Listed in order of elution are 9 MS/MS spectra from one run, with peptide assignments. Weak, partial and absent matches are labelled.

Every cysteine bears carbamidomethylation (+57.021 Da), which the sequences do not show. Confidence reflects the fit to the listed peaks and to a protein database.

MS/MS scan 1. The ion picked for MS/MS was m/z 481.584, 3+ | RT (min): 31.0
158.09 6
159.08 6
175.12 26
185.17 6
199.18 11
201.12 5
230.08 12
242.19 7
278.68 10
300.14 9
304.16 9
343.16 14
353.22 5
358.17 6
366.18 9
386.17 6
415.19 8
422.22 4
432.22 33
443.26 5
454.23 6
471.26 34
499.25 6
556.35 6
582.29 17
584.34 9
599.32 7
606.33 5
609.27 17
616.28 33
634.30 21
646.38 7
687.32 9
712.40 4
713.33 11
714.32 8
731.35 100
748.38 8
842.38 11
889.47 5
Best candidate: IKNDIQPW(ox)QER [75%] or other [25%]
Observed mass: 1441.730 Da
What each peak is: y5 = 731.35, b4 = 471.26, y4-H2O = 616.28, y3 = 432.22, y1 = 175.12, y4 = 634.30, int. NDI = 343.16, int. ND = 230.08, y6-NH3 = 842.38, y5 2+ = 366.18, b5 = 584.34, y2 = 304.16, int. PW(ox) = 300.14, y5-NH3 = 714.32, y3-NH3 = 415.19, b2 = 242.19, int. KND = 358.17, y1-NH3 = 158.09, b4-NH3 = 454.23, a5 = 556.35, a4 = 443.26, b6 = 712.40

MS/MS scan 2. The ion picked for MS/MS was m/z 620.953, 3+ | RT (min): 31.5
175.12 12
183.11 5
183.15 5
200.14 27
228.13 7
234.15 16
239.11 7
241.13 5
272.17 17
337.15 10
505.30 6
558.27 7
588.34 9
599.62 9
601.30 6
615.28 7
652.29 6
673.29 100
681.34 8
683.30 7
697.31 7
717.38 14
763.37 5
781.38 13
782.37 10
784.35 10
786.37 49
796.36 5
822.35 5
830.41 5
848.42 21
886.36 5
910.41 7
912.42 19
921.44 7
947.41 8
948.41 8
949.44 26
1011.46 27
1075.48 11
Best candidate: TREGNDLYMEM(ox)KE(me)SK [50%] or TREGNDLYMEM(ox)K(me)ESK [35%] or TREGNDLYME(me)M(ox)KESK [5%]
Observed mass: 1859.837 Da
What each peak is for the leading candidate: b6 = 673.29, b7 = 786.37, b8 = 949.44, y7-CH4SO = 848.42, y7 = 912.42, y2 = 234.15, y6-CH4SO = 717.38, y6 = 781.38, y8 = 1075.48, b6 2+ = 337.15, p-CH4SO 3+ = 599.62, b5 = 558.27, a8 = 921.44, p-NH3 3+ = 615.28, y4 = 505.30, y10 2+ = 652.29, b2-NH3 = 241.13, y6-H2O = 763.37

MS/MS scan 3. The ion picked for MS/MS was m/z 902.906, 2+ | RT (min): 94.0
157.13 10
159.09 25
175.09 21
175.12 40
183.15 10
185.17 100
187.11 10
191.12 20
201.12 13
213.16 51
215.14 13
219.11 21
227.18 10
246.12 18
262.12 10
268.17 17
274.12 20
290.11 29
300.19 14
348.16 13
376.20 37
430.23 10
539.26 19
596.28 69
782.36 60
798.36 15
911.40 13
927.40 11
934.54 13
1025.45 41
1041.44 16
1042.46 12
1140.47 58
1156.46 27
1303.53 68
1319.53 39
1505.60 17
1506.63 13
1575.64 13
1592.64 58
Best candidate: LVSW(ox)YDNEWGYSNR [70%] or other [30%]
Observed mass: 1803.797 Da
What each peak is: a2 = 185.17, y5 = 596.28, y10 = 1303.53, y6 = 782.36, y9 = 1140.47, y12 = 1592.64, b2 = 213.16, y8 = 1025.45, y1 = 175.12, y3 = 376.20, int. SW(ox) = 290.11, imm W = 159.09, y4 = 539.26, y11 = 1505.60, b3 = 300.19, y7 = 911.40, int. VS = 187.11, int. SW(ox)-CO = 262.12

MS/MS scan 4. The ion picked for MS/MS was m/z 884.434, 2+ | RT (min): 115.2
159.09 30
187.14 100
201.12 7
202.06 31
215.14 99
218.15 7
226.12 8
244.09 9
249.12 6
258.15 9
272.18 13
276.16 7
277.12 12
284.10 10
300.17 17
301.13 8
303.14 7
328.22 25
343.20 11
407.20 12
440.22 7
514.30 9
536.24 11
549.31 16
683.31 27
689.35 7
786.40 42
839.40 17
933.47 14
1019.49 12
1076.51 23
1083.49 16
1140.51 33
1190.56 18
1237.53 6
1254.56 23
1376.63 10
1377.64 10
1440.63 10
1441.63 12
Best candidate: no reliable match
Observed mass: 1766.853 Da

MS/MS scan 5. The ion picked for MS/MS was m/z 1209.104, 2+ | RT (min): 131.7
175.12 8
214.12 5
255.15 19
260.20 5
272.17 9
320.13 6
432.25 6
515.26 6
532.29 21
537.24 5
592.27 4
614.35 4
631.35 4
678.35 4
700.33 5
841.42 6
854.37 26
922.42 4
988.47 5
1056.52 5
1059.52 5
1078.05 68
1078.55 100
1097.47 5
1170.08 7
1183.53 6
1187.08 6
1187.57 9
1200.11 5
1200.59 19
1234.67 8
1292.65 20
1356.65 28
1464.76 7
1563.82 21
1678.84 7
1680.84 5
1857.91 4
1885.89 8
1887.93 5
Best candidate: FDGALNVDVTEFQTNLVPYPR + a sodium ion in place of a proton (+21.982 Da) (site open) [40%] or other [60%]
Observed mass: 2416.193 Da
What each peak is: y19 2+ 13C = 1078.55, y19 2+ = 1078.05, b8 = 854.37, y13 = 1563.82, y4 = 532.29, p-NH3 2+ = 1200.59, y2-NH3 = 255.15, y2 = 272.17, y10 = 1234.67, b17 = 1885.89, y1 = 175.12, y12 = 1464.76, b11 = 1183.53, y4-NH3 = 515.26, b3 = 320.13, b7-NH3 = 700.33, int. NV = 214.12, a17 = 1857.91, y5 = 631.35

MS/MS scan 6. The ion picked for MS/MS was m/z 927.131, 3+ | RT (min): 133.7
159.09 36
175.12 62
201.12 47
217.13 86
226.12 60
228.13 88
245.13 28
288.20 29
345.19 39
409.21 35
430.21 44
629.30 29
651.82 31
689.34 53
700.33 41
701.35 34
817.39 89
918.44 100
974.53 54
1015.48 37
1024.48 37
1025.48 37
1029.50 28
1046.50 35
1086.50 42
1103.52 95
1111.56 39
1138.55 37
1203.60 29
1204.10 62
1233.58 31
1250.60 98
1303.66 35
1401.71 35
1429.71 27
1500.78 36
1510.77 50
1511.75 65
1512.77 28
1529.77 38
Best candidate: AGPFGQLFRPDN(-nh3)FVFGQTGAGNNWAK [35%] or other [65%]
Observed mass: 2778.371 Da
What each peak is: y9 = 918.44, y12 = 1250.60, y11 = 1103.52, y8 = 817.39, int. PF-CO = 217.13, b14-H2O = 1511.75, y22 2+ = 1204.10, b3 = 226.12, b9 = 974.53, y6 = 689.34, y2-NH3 = 201.12, b5 = 430.21, y11-NH3 = 1086.50, y20 2+ = 1111.56, b14 = 1529.77, imm W = 159.09, y8 2+ = 409.21, y10 = 1046.50, y12-NH3 = 1233.58, int. PF = 245.13

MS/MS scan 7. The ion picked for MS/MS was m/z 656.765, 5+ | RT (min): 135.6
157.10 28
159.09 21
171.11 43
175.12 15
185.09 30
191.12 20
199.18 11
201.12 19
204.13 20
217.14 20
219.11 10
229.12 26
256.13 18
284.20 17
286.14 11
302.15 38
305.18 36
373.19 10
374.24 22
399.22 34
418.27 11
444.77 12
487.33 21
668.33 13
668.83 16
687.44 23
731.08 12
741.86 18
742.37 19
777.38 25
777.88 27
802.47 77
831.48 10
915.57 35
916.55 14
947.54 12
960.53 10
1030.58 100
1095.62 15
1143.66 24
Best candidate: SPAFTELETKPSIFETGIKVVDLLAPYRR as its M+2 isotope [50%] or other [50%]
Observed mass: 3278.789 Da (M+2 peak)
What each peak is: y18-NH3 2+ = 1030.58, b2 = 185.09, a2 = 157.10, b3 = 256.13, y1 = 175.12, y7 2+ = 444.77

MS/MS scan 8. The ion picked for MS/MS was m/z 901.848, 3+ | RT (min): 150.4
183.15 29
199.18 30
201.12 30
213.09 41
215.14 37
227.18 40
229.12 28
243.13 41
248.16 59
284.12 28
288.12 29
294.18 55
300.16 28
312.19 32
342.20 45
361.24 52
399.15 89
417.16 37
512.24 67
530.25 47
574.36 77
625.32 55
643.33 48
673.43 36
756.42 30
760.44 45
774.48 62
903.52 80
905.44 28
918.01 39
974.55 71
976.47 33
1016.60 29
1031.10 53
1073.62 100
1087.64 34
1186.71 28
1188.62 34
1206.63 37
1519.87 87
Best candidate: ETADLLLLDVTPLTLGIETVGGVLTK, carrying a sodium ion in place of a proton (+21.982 Da) at an undetermined site [90%]
Observed mass: 2702.522 Da
What each peak is: y11 = 1073.62, b4-H2O = 399.15, y9 = 903.52, y6 = 574.36, y19 2+ = 974.55, b5-H2O = 512.24, y8 = 774.48, y2 = 248.16, b6-H2O = 625.32, int. TPL-H2O = 294.18, y20 2+ = 1031.10, y3 = 361.24, b6 = 643.33, b5 = 530.25, int. DLL = 342.20, int. IE = 243.13, b2-H2O = 213.09, int. LL = 227.18, y18 2+ = 918.01, b4 = 417.16, int. LT = 215.14, b11 = 1206.63, y7 = 673.43, b11-H2O = 1188.62, y21 2+ = 1087.64, int. TPL = 312.19, int. VT = 201.12, b7 = 756.42, int. LL-CO = 199.18, y10 = 1016.60, int. TAD = 288.12, y12 = 1186.71, b3-H2O = 284.12, int. ADL = 300.16, int. DL = 229.12

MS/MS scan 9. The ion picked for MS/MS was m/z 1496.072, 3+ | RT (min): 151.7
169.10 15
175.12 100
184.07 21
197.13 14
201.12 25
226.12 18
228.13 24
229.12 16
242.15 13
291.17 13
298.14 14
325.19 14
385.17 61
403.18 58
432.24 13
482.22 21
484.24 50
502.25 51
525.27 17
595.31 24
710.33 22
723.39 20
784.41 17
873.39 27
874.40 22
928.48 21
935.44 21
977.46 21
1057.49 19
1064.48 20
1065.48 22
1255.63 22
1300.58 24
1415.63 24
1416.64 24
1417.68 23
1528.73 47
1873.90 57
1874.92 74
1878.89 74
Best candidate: VSDTVVEPYNATLSVHQLVENADEVM(ox)VIDNEALYDICFR as its M+2 isotope [60%] or VSDTVVEPYNATLSVH(ox)QLVENADEVMVIDNEALYDICFR as its M+2 isotope [10%] or VSDTVVEPYN(deam)ATLSVHQLVENADEVM(ox)VIDNEALYDICFR as its M+1 isotope [5%] or VSDTVVEPYNATLSVHQLVEN(deam)ADEVM(ox)VIDNEALYDICFR as its M+1 isotope [5%] or other [20%]
Observed mass: 4485.194 Da (M+2 peak)
What each peak is for the leading candidate: y1 = 175.12, b34-H2O 2+ = 1878.89, b4-H2O = 385.17, b4 = 403.18, y15 = 1873.90, b5 = 502.25, b5-H2O = 484.24, y12 = 1528.73, y6 = 873.39, int. TV = 201.12, y4 = 595.31, y11 13C = 1416.64, y10 = 1300.58, y11 = 1415.63, y5 = 710.33, y3 = 482.22, int. VE = 229.12, b2-H2O = 169.10, int. QL = 242.15

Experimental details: Proteins were cut into peptides with trypsin. The data come from Q Exactive.